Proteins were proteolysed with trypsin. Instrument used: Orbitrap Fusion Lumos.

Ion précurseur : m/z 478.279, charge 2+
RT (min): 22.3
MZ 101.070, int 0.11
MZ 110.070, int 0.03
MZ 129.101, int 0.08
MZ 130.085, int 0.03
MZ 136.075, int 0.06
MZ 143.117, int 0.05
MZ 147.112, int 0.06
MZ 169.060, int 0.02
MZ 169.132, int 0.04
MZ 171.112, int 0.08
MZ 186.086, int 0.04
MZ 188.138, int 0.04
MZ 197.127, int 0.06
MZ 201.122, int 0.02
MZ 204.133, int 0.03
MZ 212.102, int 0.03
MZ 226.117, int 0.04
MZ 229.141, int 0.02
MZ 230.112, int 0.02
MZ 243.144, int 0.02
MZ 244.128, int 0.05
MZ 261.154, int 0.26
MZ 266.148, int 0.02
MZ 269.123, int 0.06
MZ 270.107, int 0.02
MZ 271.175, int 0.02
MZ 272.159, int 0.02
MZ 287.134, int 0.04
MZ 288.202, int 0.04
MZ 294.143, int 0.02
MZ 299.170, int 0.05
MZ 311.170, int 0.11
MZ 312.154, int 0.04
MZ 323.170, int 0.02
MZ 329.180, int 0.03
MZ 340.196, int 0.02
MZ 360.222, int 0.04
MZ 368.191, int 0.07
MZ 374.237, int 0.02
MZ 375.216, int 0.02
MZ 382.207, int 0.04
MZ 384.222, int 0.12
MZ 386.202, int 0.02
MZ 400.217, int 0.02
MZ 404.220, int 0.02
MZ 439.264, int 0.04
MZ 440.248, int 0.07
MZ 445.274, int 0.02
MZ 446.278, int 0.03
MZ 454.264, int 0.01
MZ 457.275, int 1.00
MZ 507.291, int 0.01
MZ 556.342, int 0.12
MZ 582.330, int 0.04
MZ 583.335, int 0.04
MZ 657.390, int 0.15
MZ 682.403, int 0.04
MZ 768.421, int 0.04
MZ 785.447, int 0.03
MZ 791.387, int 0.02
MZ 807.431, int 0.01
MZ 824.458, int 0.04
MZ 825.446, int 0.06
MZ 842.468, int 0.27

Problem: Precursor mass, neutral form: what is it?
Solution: 954.543 Da. Working: subtract the proton mass 1.00728 from the m/z, then multiply by 2.

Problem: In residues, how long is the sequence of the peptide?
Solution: It contains 9 residues.

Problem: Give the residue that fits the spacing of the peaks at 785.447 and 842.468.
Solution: gap=57.021; residue=glycine (G); residue mass=57.021

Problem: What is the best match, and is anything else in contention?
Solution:
#1 IGQTVPVNK (confidence 99%)

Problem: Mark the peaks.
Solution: 147.112 y1 | 261.154 y2 | 360.222 y3 | 457.275 y4 | 229.141 y4^2 | 556.342 y5 | 657.390 y6 | 785.447 y7 | 842.468 y8 | 171.112 b2 | 299.170 b3 | 400.217 b4 | 129.101 y1-18 | 130.085 y1-17 | 243.144 y2-18 | 244.128 y2-17 | 439.264 y4-18 | 440.248 y4-17 | 768.421 y7-17 | 384.222 y7-18^2 | 824.458 y8-18 | 825.446 y8-17 | 382.207 b4-18 | 143.117 a2 | 271.175 a3 | 169.132 internal-VP-28 | 186.086 internal-GQ | 197.127 internal-VP | 201.122 internal-TV | 212.102 internal-QT-18 | 230.112 internal-QT | 269.123 internal-GQT-18 | 287.134 internal-GQT | 311.170 internal-PVN | 329.180 internal-QTV | 386.202 internal-GQTV | 101.070 imm. Q
Likely also present: TGIVHAGIGK [z=2] - 204.133 y2 | 272.159 b3 | 374.237 y4 | 445.274 y5 | 582.330 y6